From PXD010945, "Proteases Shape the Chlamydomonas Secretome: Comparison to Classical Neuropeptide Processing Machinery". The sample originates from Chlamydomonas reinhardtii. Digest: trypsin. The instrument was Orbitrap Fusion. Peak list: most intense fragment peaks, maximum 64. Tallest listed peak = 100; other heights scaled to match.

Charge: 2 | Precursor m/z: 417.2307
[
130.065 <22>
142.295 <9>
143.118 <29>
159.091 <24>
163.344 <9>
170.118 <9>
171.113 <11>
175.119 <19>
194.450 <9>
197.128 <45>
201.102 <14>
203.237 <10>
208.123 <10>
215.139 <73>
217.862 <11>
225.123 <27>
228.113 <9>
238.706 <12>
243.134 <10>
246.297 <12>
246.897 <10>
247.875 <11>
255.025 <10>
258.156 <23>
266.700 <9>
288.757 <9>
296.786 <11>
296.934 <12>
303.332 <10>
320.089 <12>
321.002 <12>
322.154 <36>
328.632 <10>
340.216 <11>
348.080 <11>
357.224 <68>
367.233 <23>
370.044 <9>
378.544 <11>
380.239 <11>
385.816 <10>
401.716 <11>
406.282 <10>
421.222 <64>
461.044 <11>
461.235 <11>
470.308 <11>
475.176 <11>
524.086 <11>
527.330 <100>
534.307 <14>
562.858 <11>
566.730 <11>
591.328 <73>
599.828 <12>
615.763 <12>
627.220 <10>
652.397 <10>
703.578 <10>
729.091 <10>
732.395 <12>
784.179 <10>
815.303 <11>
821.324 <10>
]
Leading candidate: ELGLVM(+15.99)R
How sure: almost certain
PTMs: oxidation on M6; Matched intensity: 45%; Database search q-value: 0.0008; From protein: EF-hand domain-containing protein (CHLRE_03g178350v5, A0A2K3DXK0); Position in protein: 39-45; Taxon: Chlamydomonas reinhardtii
Fragment ions: 175.119 -> y1+; 215.139 -> a2+; 225.123 -> b2-H2O+; 243.134 -> b2+; 258.156 -> y2-CH4SO+; 322.154 -> y2+; 357.224 -> y3-CH4SO+; 421.222 -> y3+; 470.308 -> y4-CH4SO+; 527.330 -> y5-CH4SO+; 534.307 -> y4+; 591.328 -> y5+